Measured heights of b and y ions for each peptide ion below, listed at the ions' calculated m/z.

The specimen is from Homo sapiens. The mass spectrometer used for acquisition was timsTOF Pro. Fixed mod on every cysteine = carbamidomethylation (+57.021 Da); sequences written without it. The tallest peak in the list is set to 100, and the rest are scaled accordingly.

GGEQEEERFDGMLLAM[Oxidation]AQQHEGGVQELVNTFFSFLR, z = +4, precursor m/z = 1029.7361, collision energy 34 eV
- 288.203 (82) "y2"
- 435.271 (92) "y3"
- 522.303 (100) "y4"
- 565.803 (44) "y9(2+)"
- 669.372 (44) "y5"
- 816.440 (68) "y6"
- 831.875 (62) "b15(2+)"
- 905.393 (72) "b16(2+)"
- 917.488 (62) "y7"
- 1031.531 (58) "y8"
- 1130.599 (89) "y9"
- 1308.576 (61) "b24(2+)"

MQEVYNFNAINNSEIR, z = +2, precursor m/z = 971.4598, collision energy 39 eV
- 260.106 (100) "b2"
- 288.203 (53) "y2"
- 389.149 (54) "b3"
- 488.217 (62) "b4"
- 504.278 (45) "y4"
- 651.281 (32) "b5"
- 732.363 (60) "y6"
- 765.324 (36) "b6"
- 845.448 (30) "y7"
- 912.392 (28) "b7"
- 916.485 (19) "y8"
- 1026.435 (36) "b8"
- 1030.528 (28) "y9"
- 1097.472 (33) "b9"
- 1177.596 (21) "y10"
- 1291.639 (34) "y11"
- 1454.702 (28) "y12"
- 1682.813 (6) "y14"

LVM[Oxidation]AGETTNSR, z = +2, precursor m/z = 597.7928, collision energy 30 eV
- 360.195 (97) "b3"
- 431.232 (47) "b4"
- 477.242 (70) "y4"
- 488.254 (50) "b5"
- 578.289 (22) "y5"
- 707.332 (52) "y6"
- 764.353 (45) "y7"
- 835.390 (100) "y8"
- 982.426 (50) "y9"